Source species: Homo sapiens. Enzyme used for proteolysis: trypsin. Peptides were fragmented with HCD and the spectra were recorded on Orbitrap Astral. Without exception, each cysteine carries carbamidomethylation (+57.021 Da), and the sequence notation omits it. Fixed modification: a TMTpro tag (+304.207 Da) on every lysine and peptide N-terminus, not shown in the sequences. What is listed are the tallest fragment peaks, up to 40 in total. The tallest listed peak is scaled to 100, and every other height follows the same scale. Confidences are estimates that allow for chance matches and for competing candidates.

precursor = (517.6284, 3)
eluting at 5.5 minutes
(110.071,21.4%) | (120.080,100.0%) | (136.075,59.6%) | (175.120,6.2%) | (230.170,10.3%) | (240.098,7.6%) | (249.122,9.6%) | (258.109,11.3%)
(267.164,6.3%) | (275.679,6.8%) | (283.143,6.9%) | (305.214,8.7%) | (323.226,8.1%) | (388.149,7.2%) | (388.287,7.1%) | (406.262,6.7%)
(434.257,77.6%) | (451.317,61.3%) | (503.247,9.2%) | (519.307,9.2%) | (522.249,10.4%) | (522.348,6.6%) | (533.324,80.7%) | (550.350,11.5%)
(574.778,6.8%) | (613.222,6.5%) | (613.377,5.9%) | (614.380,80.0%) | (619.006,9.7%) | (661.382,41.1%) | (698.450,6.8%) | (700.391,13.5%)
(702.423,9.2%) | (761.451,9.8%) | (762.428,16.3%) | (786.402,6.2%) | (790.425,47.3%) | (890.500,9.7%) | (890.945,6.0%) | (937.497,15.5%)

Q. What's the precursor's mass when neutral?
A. A neutral mass of 1549.863 Da follows from (m/z − 1.00728) × 3.

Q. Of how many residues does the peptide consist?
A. The peptide has 7 residues.

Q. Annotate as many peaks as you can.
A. 451.317 -> y1 +K, 614.380 -> y2 +Y, 761.451 -> y3 +F, 890.500 -> y4 +E, 434.257 -> b1 +E, 533.324 -> b2 +V, 661.382 -> b3 +Q, 790.425 -> b4 +E, 937.497 -> b5 +F, 406.262 -> a1, 762.428 -> a4, 240.098 -> int(QE-H2O), 258.109 -> int(QE), 120.080 -> F immonium, 136.075 -> Y immonium, 305.214 -> cleaved tag

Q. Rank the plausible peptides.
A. EVQEFYK (99%)

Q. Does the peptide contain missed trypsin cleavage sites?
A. It has none.

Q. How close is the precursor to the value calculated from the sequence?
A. Since the calculated m/z is 517.6285, the error works out to -0.2 ppm.

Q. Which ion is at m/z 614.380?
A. m/z 614.380 is assigned as y2, that is, the last 2 residues (YK), charge 1+.